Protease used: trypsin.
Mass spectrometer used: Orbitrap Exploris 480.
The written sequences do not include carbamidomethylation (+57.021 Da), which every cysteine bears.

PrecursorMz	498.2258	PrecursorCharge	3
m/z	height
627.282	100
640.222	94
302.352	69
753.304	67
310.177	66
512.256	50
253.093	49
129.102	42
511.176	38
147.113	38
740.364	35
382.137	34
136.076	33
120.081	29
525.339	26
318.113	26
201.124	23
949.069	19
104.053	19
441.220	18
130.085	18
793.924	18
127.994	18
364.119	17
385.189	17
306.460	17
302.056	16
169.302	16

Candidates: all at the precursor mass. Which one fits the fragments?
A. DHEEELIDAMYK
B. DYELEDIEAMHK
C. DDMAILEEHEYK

The answer is DHEEELIDAMYK, option A. Matches (b and y ions) = 11 for A, 1 for B and 2 for C.

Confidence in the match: very strong
Annotation: immonium M 104.053, y_1-H2O 129.102, y_1-NH3 130.085, immonium Y 136.076, y_1 147.113, b_2 253.093, y_2 310.177, internal DAM 318.113, b_3-H2O 364.119, b_3 382.137, y_3 441.220, b_4 511.176, y_4 512.256, y_5 627.282, b_5 640.222, y_6 740.364, b_6 753.304